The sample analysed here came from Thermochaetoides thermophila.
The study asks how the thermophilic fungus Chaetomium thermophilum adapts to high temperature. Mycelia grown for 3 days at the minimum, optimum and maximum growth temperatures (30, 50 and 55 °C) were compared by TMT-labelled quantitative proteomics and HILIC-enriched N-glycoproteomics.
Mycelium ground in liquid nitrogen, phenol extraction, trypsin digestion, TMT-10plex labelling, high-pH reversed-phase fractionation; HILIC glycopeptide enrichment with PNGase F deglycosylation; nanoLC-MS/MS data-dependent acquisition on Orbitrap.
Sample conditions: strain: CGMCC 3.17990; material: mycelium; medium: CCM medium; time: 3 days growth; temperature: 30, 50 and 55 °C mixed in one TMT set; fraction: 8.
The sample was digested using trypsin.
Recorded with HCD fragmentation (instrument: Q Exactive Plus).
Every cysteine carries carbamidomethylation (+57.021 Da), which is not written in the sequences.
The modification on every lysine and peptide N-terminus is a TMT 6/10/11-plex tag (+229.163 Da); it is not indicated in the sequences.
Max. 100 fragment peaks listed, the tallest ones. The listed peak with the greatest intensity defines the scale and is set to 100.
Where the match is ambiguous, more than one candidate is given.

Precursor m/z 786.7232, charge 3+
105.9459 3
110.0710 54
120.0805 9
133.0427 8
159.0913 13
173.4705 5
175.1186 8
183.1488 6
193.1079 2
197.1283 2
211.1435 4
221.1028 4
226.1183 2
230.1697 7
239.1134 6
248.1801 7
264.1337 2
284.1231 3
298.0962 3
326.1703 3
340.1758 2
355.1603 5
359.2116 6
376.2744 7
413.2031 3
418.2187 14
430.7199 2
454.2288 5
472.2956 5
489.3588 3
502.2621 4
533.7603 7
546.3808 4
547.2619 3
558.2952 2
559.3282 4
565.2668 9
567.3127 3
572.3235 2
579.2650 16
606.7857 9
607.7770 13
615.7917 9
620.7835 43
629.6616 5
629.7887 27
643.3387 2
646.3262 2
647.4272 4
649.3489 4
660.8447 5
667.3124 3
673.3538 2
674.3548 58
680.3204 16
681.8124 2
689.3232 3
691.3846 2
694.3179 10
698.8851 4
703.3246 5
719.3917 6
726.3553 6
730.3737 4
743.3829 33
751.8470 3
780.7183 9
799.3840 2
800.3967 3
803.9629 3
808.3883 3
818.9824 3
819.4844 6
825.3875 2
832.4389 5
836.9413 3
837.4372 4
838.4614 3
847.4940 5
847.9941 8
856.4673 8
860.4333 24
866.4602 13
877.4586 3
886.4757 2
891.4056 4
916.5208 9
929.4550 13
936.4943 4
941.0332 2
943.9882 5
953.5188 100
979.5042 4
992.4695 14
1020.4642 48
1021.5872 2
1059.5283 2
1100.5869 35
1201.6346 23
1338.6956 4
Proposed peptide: EISDWCHTFPLPVEGWR
Confidence in the match: almost certain
Chemical formula: C106[13C]4H157N26[15N]O29S | Error: +0.5 ppm | Backbone bonds with an ion: 15 of 16 | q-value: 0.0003 | Protein match: Serine hydroxymethyltransferase (CTHT_0016310, G0S282) | Protein's organism: Chaetomium thermophilum | Precursor neutral mass: 2357.148 Da | Residues whose order the peaks leave open: G15-W16
Peak labels:
* 175.1186 = y(1)
* 418.2187 = y(3)
* 547.2619 = y(4)
* 646.3262 = y(5)
* 743.3829 = y(6)
* 856.4673 = y(7)
* 953.5188 = y(8)
* 1100.5869 = y(9)
* 1201.6346 = y(10)
* 1338.6956 = y(11)
* 359.2116 = b(1)
* 472.2956 = b(2)
* 559.3282 = b(3)
* 674.3548 = b(4)
* 860.4333 = b(5)
* 1020.4642 = b(6)
* 579.2650 = b(7)++
* 629.7887 = b(8)++
* 703.3246 = b(9)++
* 751.8470 = b(10)++
* 808.3883 = b(11)++
* 726.3553 = y(6)-NH3
* 838.4614 = y(7)-H2O
* 936.4943 = y(8)-NH3
* 660.8447 = y(11)-H2O++
* 891.4056 = y(14)-H2O++
* 620.7835 = b(8)-H2O++
* 694.3179 = b(9)-H2O++
* 799.3840 = b(11)-H2O++
* 832.4389 = a(5)
* 992.4695 = a(6)
* 780.7183 = parent-H2O+++
* 183.1488 = int(PL-CO)
* 197.1283 = int(PV)
* 211.1435 = int(PL)
* 221.1028 = int(HT-H2O)
* 239.1134 = int(HT)
* 298.0962 = int(CH)
* 326.1703 = int(PVE)
* 110.0710 = imm(H)
* 120.0805 = imm(F)
* 133.0427 = imm(C(cam))
* 159.0913 = imm(W)
* 230.1697 = whole tag